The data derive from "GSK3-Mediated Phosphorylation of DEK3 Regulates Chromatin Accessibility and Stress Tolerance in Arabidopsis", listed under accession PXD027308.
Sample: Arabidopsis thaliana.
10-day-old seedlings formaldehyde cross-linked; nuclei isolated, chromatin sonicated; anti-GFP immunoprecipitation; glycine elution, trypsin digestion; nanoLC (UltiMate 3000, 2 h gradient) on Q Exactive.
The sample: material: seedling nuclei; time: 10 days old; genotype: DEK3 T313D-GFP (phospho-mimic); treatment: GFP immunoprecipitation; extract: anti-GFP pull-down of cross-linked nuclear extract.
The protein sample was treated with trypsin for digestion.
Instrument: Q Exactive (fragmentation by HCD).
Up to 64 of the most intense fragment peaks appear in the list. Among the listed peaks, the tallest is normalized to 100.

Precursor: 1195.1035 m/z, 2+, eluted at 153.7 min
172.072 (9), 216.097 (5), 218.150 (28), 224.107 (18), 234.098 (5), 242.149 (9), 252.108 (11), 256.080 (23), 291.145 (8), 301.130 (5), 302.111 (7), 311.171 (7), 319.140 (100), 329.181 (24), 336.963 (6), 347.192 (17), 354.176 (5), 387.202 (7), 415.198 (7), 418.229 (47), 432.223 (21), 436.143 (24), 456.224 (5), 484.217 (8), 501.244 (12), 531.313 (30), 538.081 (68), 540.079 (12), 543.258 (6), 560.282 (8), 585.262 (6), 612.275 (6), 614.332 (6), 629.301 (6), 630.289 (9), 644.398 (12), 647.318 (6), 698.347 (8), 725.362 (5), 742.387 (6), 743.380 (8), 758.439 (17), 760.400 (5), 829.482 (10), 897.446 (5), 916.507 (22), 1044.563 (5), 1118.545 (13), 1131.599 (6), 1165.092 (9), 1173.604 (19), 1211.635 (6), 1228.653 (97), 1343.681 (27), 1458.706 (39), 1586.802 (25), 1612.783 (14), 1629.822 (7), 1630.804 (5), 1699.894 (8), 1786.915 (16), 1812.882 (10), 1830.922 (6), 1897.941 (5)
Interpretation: NGFIQSLK[Carbamyl]DDPSQSANLLAEAK 90%
Molecular formula: C102H165N29O37
Monoisotopic mass: 2388.1921 Da
Intensity explained: 64%
Cleavages seen: 19 of 21
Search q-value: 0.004
Protein: Immunoglobulin G-binding protein A (spa, P38507)
Protein's organism: Staphylococcus aureus
Measured neutral mass: 2388.192 Da
Marked peaks: 172.07 [b2], 216.10 [int. QS], 218.15 [y2], 242.15 [int. IQ], 291.15 [a3], 301.13 [b3-H2O], 302.11 [b3-NH3], 319.14 [b3], 329.18 [y3-H2O], 347.19 [y3], 415.20 [b4-NH3], 418.23 [y4], 432.22 [b4], 531.31 [y5], 543.26 [b5-NH3], 560.28 [b5], 585.26 [int. PSQSAN], 629.30 [b6-H2O], 630.29 [b6-NH3], 644.40 [y6], 647.32 [b6], 742.39 [b7-H2O], 758.44 [y7], 760.40 [b7], 829.48 [y8], 916.51 [y9], 1044.56 [y10], 1131.60 [y11], 1211.64 [y12-NH3], 1228.65 [y12], 1343.68 [y13], 1458.71 [y14], 1612.78 [y15-NH3], 1812.88 [y17-NH3]